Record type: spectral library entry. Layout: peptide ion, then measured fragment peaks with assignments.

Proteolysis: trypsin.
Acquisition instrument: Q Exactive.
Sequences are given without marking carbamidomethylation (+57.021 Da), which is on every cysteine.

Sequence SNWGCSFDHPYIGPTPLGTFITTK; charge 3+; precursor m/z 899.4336
185.06 [24] b2-NH3; 199.11 [16] internal PT
202.08 [99] b2; 204.12 [17]
204.13 [14]; 204.13 [11]
210.12 [7]; 211.14 [17] internal PL
228.13 [8]; 230.15 [7] y2-H2O
233.13 [12] internal PY-CO; 235.12 [11] internal HP
238.12 [10] internal GPT-H2O; 242.08 [8]
244.11 [9] internal WG; 248.16 [23] y2
256.13 [19] internal GPT; 261.12 [19] internal PY
268.17 [10] internal IGP; 273.13 [11] internal NW-CO
284.10 [9]; 301.13 [8] internal NW
304.34 [8]; 343.14 [9]
349.21 [48] y3; 351.20 [15]
369.21 [7] internal IGPT; 371.13 [10] b3-NH3
388.16 [12] b3; 400.16 [7] internal FDH
428.16 [22] b4-NH3; 445.18 [13] b4
462.29 [23] y4; 487.19 [10] internal SFDH
489.29 [12] y9²⁺; 498.27 [8]
609.36 [15] y5; 629.36 [9] internal PLGTFI
676.25 [10]; 704.25 [23]
710.41 [11] y6; 753.27 [7]
767.43 [57] y7; 860.39 [8]
880.51 [24] y8; 890.32 [14]
959.55 [9] y9-H2O; 977.57 [100] y9
1074.37 [10] b9-NH3; 1077.45 [20]
1078.61 [8] y10; 1091.40 [13] b9
1134.47 [9]; 1150.44 [7]
1155.06 [8] y21²⁺; 1175.67 [20] y11
1214.68 [7] y12-H2O; 1232.69 [45] y12
1263.52 [14]; 1320.54 [7]
1345.77 [15] y13; 1464.60 [4] b12
1522.62 [10]; 1605.89 [30] y15
Certainty: high, 99%

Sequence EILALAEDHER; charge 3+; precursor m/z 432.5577
92.02 [7]; 98.98 [44]
101.07 [3]; 102.06 [12] a1
103.02 [3]; 104.05 [5]
110.07 [10] H immonium; 115.02 [4]
120.08 [17]; 129.07 [19]
129.10 [7]; 132.10 [5]
136.08 [9]; 142.12 [3]
147.11 [4]; 157.13 [100]
160.04 [14]; 160.08 [3]
169.13 [4]; 170.12 [6]
173.09 [7]; 175.12 [22] y1
176.02 [6]; 185.13 [58]
187.07 [8]; 187.14 [6]
197.13 [42]; 199.18 [4]
201.09 [7]; 203.02 [3]
208.95 [8]; 210.95 [10]
215.14 [59] a2; 221.03 [8]
225.12 [8] b2-H2O; 233.16 [3]
243.13 [7] b2; 246.19 [4]
256.17 [5] internal ALA; 261.02 [3]
278.05 [13]; 294.03 [3]
298.21 [5] internal ILA; 301.16 [3]
304.16 [9] y2; 310.21 [3]
338.21 [14] b3-H2O; 378.67 [6] y6²⁺
390.21 [5]; 435.21 [5] y7²⁺
441.22 [30] y3; 470.73 [4] y8²⁺
503.29 [5]; 556.25 [19] y4
650.36 [10]; 667.28 [4] y5-H2O
685.29 [26] y5; 732.27 [3]
738.32 [3] y6-H2O; 739.30 [3] y6-NH3
751.41 [3]; 756.33 [59] y6
869.41 [14] y7; 940.45 [5] y8
Certainty: high, 99%

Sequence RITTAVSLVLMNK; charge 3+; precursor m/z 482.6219
102.06 [14]; 104.05 [6] M immonium
110.07 [12]; 116.07 [6]
120.08 [100]; 129.10 [42] y1-H2O
130.09 [8] y1-NH3; 136.08 [8]
143.12 [7]; 147.11 [13] y1
157.13 [6]; 159.09 [3]
169.13 [8]; 170.06 [8]
171.11 [5]; 173.13 [30]
175.12 [32]; 177.10 [10]
185.13 [5]; 185.16 [14]
197.13 [8]; 201.12 [16]
204.52 [17]; 205.10 [10]
212.04 [6]; 213.16 [15]
215.14 [7]; 219.15 [8]
226.12 [12]; 232.14 [7]
243.13 [3]; 244.13 [11] y2-NH3
261.16 [35] y2; 269.12 [5]
287.14 [7]; 300.19 [8] internal VSL
304.16 [8]; 304.34 [3]
310.21 [5]; 392.20 [24] y3
417.25 [20]; 439.25 [6]
454.28 [7] b4-H2O; 469.28 [11]
472.29 [9] b4; 488.28 [55]
499.30 [5]; 505.28 [31] y4
515.33 [15] a5; 543.33 [49] b5
547.28 [7]; 582.36 [7]
587.35 [22]; 604.35 [18] y5
614.40 [11] a6; 642.39 [19] b6
660.37 [9]; 711.41 [27] b7-H2O
729.43 [16] b7; 734.42 [11]
804.47 [9] y7; 814.51 [5] a8
842.51 [9] b8; 858.47 [8]
Certainty: high, 99%

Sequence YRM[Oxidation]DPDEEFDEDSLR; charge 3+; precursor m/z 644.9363
136.08 [25] Y immonium; 147.11 [10]
158.09 [11] y1-NH3; 171.08 [22]
173.13 [4]; 175.12 [69] y1
185.09 [14] internal DP-CO; 187.14 [13]
189.09 [18]; 199.07 [4]
212.10 [4]; 213.09 [25] internal DP
217.08 [52]; 217.10 [4]
230.11 [12]; 231.10 [4] internal EE-CO
231.11 [5]; 235.11 [4] internal FD-CO
241.08 [6] internal EE-H2O; 245.08 [37] internal DE
259.09 [14] internal EE; 260.12 [4]
263.10 [11] internal FD; 271.18 [6] y2-NH3
288.20 [19] y2; 296.12 [4]
304.34 [8]; 313.15 [6]
313.19 [4]; 314.10 [11]
314.13 [6]; 332.11 [30]
342.13 [5] internal PDE; 360.10 [4] internal DED
374.12 [11] internal DEE; 375.23 [52] y3
387.27 [25]; 441.23 [6]
461.15 [5]; 486.34 [10]
490.26 [41] y4; 518.24 [33] b4-CH4SO
582.23 [47] b4; 600.38 [49]
601.29 [14] y5-H2O; 619.30 [63] y5
631.25 [4]; 699.45 [42]
716.32 [9] y6-H2O; 730.32 [25] b6-CH4SO
734.33 [100] y6; 794.31 [35] b6
828.49 [63]; 859.36 [15] b7-CH4SO
881.40 [48] y7; 923.36 [23] b7
957.53 [18]; 960.40 [10]
988.40 [18] b8-CH4SO; 1010.44 [18] y8
1052.40 [30] b8; 1072.56 [33]
1121.47 [4] y9-H2O; 1188.59 [4]
Certainty: high, 99%